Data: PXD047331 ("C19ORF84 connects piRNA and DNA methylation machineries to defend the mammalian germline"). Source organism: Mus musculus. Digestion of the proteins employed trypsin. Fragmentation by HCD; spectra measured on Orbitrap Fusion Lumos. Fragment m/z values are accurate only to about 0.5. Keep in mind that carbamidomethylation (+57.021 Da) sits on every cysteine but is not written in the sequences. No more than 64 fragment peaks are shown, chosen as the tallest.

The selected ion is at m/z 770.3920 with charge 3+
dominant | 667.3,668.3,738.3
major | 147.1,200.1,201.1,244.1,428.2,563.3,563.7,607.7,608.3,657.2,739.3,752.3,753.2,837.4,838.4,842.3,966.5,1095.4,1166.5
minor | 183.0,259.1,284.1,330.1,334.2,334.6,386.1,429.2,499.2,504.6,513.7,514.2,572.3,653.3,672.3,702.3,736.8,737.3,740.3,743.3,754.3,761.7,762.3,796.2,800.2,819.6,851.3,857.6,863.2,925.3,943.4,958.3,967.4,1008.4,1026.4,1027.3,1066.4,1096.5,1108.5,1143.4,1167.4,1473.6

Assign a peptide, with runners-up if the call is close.
AQGEASNLATTVAEEVAPAAPSPK (almost certain)

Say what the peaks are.
mz,ion
147.1,y1
183.0,b2-NH3
200.1,b2
244.1,y2
334.2,y7 2+
386.1,b4
428.2,y4
499.2,y5
563.3,b12-H2O 2+
572.3,b12 2+
607.7,b13 2+
667.3,y7
668.3,y7 iso1
672.3,b14 2+
737.3,b15 2+
738.3,y8
739.3,y8 iso1
743.3,a8
753.2,b8-H2O
754.3,b8-H2O iso1
837.4,y9
838.4,y9 iso1
842.3,b9
925.3,b10-H2O
943.4,b10
966.5,y10
967.4,y10 iso1
1026.4,b11-H2O
1027.3,b11-H2O iso1
1095.4,y11
1096.5,y11 iso1
1143.4,b12
1166.5,y12
1167.4,y12 iso1

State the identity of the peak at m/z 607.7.
The ion at m/z 607.7 is b13 2+, corresponding to the first 13 residues (AQGEASNLATTVA), charge 2+.

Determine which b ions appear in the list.
b2, b4, b9, b10, b12, b13, b14 and b15.